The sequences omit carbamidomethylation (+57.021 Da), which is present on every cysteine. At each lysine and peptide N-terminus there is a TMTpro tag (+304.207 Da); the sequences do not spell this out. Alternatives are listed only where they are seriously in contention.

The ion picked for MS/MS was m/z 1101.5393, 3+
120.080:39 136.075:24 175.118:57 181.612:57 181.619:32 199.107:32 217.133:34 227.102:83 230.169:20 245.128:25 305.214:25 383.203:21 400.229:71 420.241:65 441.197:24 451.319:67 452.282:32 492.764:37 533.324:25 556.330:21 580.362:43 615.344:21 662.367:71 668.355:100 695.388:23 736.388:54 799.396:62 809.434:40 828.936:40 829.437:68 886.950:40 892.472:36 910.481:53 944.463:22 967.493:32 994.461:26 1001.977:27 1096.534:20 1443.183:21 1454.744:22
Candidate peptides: {"DLEFTIYDDDDVSPFLEGLEERPQR": 0.90}
PTMs: only the fixed ones; Monoisotopic mass: 3301.5951 Da; Precursor error: +0.3 ppm; Matched intensity: 51%; Bond coverage: 10 of 24; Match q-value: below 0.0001; From protein: Proteasome subunit alpha type-1 (PSMA1, P25786); Location: 218-242; Measured neutral mass: 3301.596 Da
Fragment ions: 175.12 = y1 | 400.23 = y3 | 556.33 = y4 | 492.76 = y8²⁺ | 828.94 = y14²⁺ | 420.24 = b1 | 533.32 = b2 | 662.37 = b3 | 809.43 = b4 | 910.48 = b5 | 383.20 = y3-NH3 | 967.49 = y8-NH3 | 1096.53 = y9-NH3 | 892.47 = b5-H2O | 1443.18 = b22-H2O²⁺ | 217.13 = int PF-CO | 245.13 = int PF | 120.08 = imm F | 136.08 = imm Y | 305.21 = whole tag | 829.44 = y14²⁺ isotope

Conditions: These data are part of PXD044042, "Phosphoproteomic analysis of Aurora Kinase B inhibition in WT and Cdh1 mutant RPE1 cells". The analysed material came from Homo sapiens. The proteins had been digested by trypsin. Fragmentation by HCD; spectra measured on Orbitrap Eclipse.